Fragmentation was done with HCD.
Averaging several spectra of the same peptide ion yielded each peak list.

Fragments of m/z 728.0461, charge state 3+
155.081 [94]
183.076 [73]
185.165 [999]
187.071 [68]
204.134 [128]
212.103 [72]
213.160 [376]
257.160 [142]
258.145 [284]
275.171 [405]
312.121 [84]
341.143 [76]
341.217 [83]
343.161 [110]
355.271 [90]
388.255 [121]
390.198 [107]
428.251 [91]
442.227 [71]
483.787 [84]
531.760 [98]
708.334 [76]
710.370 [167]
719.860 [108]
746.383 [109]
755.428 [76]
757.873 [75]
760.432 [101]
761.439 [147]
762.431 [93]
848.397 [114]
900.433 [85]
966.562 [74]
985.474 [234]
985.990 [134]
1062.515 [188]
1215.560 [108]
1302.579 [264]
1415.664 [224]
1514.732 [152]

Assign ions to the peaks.
y2 = 275.171, y3 = 390.198, y7 = 848.397, y11 = 1302.579, y12 = 1415.664, y12++ = 708.334, y13 = 1514.732, y13++ = 757.873, y16++ = 900.433, b2 = 213.160, y2-H2O = 257.160, y2-NH3 = 258.145, a2 = 185.165, internal DA = 187.071

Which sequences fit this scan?
IVGIDAVVLSTQ[Deamidated]HSEEIDQK
How sure: 0.99